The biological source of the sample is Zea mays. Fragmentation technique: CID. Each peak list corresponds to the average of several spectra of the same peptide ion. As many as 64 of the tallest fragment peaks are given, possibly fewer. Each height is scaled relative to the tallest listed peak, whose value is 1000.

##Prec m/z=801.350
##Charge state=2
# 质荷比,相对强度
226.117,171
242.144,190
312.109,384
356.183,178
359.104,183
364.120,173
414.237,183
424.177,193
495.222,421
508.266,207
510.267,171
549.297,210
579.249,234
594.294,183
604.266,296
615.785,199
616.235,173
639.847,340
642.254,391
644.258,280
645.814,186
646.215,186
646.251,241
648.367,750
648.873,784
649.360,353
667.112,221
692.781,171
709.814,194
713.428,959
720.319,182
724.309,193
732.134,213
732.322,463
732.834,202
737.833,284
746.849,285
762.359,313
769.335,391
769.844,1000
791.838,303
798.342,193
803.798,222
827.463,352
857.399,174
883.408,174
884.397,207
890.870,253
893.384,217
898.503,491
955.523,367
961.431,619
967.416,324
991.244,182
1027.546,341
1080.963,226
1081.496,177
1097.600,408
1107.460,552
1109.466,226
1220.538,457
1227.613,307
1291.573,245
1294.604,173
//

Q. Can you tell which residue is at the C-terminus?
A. The residue is arginine (R).

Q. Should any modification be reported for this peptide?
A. Yes. Modification list: oxidation on M2 and oxidation on M5.

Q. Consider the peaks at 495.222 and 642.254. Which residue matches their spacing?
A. Here the gap is 147.032, a match for methionine (M) with oxidation with its residue mass of 147.035.

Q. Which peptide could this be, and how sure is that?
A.
1. YM(+15.99)ALM(+15.99)DLQEGNER, near certain

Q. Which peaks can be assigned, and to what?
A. 1107.460 [y9]; 732.322 [y6]; 1220.538 [y10]; 495.222 [b4]; 642.254 [b5]; 769.335 [prec-CH4SO++]; 604.266 [y5]; 1291.573 [y11]; 1109.466 [b9-H2O]; 364.120 [b3-H2O]